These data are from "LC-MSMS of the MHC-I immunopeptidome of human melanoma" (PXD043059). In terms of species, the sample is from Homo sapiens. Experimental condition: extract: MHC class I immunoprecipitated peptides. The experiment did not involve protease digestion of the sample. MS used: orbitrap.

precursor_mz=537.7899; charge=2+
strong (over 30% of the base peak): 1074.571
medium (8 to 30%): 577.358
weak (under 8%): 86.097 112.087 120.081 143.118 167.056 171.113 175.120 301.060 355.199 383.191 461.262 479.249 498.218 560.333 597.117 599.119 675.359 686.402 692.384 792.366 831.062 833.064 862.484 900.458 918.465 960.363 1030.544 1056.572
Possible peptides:
  (pyro)-QTAVDVFRR (confidence 99%)
Modified residues: cyclisation to pyroglutamate on the N-terminus
Error: +3.2 ppm
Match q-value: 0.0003
Protein match: GTP-binding protein Rheb (RHEB, Q15382)
Residues the ladder does not order: Q1-T2, A3-V4, V6-R8
Fragment ions:
112.087  imm(R-NH3)
120.081  imm(F)
175.120  y1
355.199  a4
383.191  b4
461.262  y3-NH3
498.218  b5
560.333  y4-NH3
577.358  y4
675.359  y5-NH3
692.384  y5
862.484  y7
900.458  b8
1074.571  parent